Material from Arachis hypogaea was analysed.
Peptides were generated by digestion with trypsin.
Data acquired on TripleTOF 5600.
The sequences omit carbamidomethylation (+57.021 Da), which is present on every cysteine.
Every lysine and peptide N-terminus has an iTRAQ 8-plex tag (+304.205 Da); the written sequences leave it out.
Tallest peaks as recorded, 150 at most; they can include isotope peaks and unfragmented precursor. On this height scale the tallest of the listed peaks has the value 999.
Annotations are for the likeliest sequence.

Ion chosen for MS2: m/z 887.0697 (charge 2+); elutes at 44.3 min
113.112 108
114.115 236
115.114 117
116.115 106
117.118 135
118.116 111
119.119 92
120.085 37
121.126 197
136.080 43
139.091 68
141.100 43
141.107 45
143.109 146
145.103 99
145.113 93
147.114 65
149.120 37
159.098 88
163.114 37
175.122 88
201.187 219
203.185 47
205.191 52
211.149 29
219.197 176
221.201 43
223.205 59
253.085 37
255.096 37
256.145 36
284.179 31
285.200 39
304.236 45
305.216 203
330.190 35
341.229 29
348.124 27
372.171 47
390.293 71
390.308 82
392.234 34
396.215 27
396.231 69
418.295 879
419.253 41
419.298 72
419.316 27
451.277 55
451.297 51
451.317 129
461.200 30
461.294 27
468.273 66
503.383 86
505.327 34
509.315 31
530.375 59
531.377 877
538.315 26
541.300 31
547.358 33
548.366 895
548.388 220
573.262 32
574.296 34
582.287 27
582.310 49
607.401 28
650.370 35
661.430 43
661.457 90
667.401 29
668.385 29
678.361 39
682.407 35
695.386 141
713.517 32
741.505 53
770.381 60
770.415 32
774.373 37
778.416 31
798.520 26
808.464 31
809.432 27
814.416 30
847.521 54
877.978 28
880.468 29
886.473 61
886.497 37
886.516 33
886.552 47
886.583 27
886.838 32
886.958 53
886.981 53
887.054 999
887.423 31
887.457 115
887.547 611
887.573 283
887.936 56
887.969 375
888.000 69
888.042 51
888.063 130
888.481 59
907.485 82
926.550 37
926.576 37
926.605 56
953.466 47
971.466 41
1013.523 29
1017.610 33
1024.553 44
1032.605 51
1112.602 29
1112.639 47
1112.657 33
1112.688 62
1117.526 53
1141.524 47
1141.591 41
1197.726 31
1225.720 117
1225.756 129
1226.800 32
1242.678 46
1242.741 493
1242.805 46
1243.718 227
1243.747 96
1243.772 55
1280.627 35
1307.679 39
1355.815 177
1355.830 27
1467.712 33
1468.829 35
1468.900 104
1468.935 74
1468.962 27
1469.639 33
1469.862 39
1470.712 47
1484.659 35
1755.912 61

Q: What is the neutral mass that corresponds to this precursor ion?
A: Subtract 1.00728 from the m/z and multiply the result by 2: 1772.125 Da.

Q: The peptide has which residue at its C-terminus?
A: Lysine (K)

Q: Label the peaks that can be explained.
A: y1 +K (451.317), y2 +P (548.366), y3 +L (661.457), y4 +W (847.521), y6 +GQ (1032.605), y8 +PL (1242.741), y9 +I (1355.815), b1 +I (418.295), b2 +I (531.377), b4 +PL (741.505), b5 +G (798.520), b6 +Q (926.605), b7 +W (1112.688), b8 +L (1225.756), y8-NH3 (1225.720), a1 (390.308), a2 (503.383), a4 (713.517), p²⁺ (887.054), internal-PLGQWL (695.386), reporter (113.112), reporter (114.115), reporter (115.114), reporter (116.115), reporter (117.118), reporter (118.116), reporter (119.119), b1 isotope (419.298), y8 isotope (1243.747)

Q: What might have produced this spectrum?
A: IIPLGQWLPK
Confidence: near certain, 99%

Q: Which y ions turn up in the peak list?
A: y1, y2, y3, y4, y6, y8 and y9.

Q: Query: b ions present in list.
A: b1, b2, b4, b5, b6, b7 and b8.

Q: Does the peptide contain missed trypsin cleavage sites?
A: The peptide contains none.

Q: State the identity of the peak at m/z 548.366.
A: m/z: 548.366 | Ion: y2 | Description: the last 2 residues (PK), charge 1+